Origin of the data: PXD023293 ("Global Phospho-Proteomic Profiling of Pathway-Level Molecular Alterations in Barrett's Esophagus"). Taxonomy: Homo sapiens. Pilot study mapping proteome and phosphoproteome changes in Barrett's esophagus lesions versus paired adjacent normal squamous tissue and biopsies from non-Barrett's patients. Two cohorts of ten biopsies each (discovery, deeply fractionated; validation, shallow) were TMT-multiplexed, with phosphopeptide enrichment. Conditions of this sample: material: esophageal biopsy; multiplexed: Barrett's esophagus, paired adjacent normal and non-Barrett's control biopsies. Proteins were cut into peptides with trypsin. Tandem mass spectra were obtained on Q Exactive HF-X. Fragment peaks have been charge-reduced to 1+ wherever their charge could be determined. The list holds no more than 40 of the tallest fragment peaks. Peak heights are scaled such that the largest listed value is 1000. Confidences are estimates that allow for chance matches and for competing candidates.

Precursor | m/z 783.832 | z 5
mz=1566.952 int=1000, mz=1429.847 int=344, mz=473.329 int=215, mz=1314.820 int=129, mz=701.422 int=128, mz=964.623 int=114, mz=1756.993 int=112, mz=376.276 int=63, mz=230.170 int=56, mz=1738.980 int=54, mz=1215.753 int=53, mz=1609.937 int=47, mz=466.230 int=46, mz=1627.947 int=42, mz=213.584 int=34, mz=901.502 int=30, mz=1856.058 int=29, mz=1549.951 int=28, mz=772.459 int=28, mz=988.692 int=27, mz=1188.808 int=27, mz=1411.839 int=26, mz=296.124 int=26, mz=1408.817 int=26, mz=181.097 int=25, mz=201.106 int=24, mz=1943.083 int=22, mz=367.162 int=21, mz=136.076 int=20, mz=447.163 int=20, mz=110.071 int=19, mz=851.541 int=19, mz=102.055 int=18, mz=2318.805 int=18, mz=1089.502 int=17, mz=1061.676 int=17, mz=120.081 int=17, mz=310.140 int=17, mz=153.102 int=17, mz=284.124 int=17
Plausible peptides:
1. [TMT6plex]-K[TMT6plex]YTLPPGVDPTQ[Deamidated]VSSSLSPEGTLTVEAPMPK[TMT6plex] (confident)
Mods: a TMT 6/10/11-plex tag on the N-terminus, a TMT 6/10/11-plex tag on K1, deamidation on Q12 and a TMT 6/10/11-plex tag on K31
Calculated monoisotopic mass: 3914.1207 Da
Cleavages seen: 15 of 30
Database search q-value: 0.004
Protein: Heat shock protein beta-1 (HSPB1, P04792)
Residues: 141-171
Species: Homo sapiens
Measured neutral mass: 3914.124 Da
Residues the ladder does not order: K1-T3, P6-G7, P10-T11, S15-V25, P28-M29
Peak labels:
102.055	Imm-E
136.076	Imm-Y
230.170	whole tag
284.124	internal PEG
376.276	y1
466.230	internal PPGVD
473.329	y2
701.422	y4
772.459	y5
851.541	b3
901.502	y6
964.623	b4
1061.676	b5
1215.753	b7
1314.820	b8
1411.839	b9-H2O
1429.847	b9
1609.937	b11-H2O
1627.947	b11
1738.980	b12-H2O
1756.993	b12
1856.058	b13
1943.083	b14